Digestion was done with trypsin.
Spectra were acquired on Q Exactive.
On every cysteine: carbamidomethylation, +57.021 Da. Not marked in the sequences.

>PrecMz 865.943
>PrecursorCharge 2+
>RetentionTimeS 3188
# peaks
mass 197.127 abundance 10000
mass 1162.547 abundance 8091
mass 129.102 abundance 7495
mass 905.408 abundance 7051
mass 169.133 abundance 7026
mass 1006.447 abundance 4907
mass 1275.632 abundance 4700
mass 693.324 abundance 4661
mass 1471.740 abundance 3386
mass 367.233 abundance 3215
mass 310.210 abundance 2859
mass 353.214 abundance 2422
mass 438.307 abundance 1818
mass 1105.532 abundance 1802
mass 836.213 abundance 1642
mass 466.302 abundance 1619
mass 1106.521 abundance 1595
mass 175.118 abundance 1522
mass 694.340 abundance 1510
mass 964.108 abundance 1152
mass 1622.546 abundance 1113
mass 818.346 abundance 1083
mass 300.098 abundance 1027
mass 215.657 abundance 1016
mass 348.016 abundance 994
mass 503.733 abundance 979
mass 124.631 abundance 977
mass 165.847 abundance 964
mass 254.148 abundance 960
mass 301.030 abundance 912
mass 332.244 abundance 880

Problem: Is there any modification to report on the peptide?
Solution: No modifications to list.

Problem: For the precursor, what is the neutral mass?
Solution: The value is 1729.871 Da, the product of (m/z − 1.00728) and 2.

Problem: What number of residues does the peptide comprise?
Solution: A total of 16 residues.

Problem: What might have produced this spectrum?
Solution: MKPVIGVTPDFNAGER (confidence 0.98)

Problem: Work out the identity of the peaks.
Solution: 197.127 (int(PV)); 1162.547 (y11); 905.408 (y8); 169.133 (int(PV-CO)); 1006.447 (y9); 1275.632 (y12); 693.324 (y6); 1471.740 (y14); 367.233 (int(PVIG)); 310.210 (int(PVI)); 438.307 (int(KPVI)); 1105.532 (y10); 466.302 (int(PVIGV)); 175.118 (y1); 503.733 (y9++)

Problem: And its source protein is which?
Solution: gamma-glutamyl-gamma-aminobutyrate hydrolase (NITMOv2_0185, A0A0K2G6R9), residues 1 to 16.